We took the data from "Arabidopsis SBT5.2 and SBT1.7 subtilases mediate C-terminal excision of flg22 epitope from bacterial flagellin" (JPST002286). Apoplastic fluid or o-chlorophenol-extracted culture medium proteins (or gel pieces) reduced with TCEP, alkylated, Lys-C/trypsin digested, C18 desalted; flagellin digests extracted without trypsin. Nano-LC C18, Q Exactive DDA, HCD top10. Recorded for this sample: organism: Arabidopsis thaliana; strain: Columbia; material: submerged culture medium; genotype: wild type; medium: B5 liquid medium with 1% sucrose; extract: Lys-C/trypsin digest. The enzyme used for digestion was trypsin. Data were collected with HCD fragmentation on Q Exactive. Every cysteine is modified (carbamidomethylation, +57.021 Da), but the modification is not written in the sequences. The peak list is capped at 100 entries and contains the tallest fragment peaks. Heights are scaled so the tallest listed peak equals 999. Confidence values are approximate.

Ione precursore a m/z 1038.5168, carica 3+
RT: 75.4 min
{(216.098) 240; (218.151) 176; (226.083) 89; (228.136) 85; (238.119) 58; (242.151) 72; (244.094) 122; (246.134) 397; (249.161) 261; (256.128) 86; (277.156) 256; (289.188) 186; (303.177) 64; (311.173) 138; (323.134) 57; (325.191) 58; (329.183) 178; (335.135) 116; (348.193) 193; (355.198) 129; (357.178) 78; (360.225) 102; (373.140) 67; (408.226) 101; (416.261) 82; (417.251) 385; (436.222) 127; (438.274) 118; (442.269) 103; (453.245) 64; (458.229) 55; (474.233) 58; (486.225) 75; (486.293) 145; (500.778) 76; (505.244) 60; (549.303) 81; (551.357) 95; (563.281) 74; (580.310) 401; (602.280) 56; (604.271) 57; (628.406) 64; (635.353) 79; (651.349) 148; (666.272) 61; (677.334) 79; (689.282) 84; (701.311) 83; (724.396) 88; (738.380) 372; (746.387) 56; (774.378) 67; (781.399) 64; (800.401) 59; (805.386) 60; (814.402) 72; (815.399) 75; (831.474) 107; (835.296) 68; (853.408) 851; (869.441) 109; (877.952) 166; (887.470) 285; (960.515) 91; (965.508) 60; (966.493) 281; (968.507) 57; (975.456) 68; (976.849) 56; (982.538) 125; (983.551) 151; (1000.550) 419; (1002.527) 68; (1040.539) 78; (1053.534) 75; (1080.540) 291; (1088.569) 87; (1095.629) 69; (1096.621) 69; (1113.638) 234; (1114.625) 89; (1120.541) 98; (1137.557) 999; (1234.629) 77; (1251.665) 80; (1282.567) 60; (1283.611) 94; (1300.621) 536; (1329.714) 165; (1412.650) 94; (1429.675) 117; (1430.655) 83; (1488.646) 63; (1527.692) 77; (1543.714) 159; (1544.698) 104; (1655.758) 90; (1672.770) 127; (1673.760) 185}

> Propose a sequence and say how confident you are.
1. LYASQGGPIILSQIENEYGNIDSAYGAAAK: 99%

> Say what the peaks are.
216.098 int. SQ, 218.151 y2+, 226.083 int. EN-H2O, 228.136 int. NI, 242.151 int. QI, 244.094 int. EN, 249.161 a2+, 277.156 b2+, 289.188 y3+, 311.173 int. LSQ-H2O, 325.191 int. GGPI, 329.183 int. LSQ, 335.135 int. YGN, 348.193 b3+, 357.178 int. IEN, 360.225 y4+, 373.140 int. ENE, 417.251 y5+, 442.269 int. ILSQ, 458.229 int. SQIE, 486.225 int. IENE, 563.281 b5+, 580.310 y6+, 651.349 y7+, 677.334 b7+, 738.380 y8+, 746.387 a8+, 774.378 b8+, 853.408 y9+, 887.470 b9+, 966.493 y10+, 982.538 b10-H2O+, 1000.550 b10+, 1080.540 y11+, 1095.629 b11-H2O+, 1113.638 b11+, 1120.541 y12-NH3+, 1137.557 y12+, 1300.621 y13+, 1412.650 y14-NH3+, 1429.675 y14+, 1543.714 y15+

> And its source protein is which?
Beta-galactosidase 8 (BGAL8, Q9SCV4, Arabidopsis thaliana), residues 172 to 201; it is shared, with other genes numbering 2.

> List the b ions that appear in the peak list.
b2, b3, b5, b7, b8, b9, b10 and b11.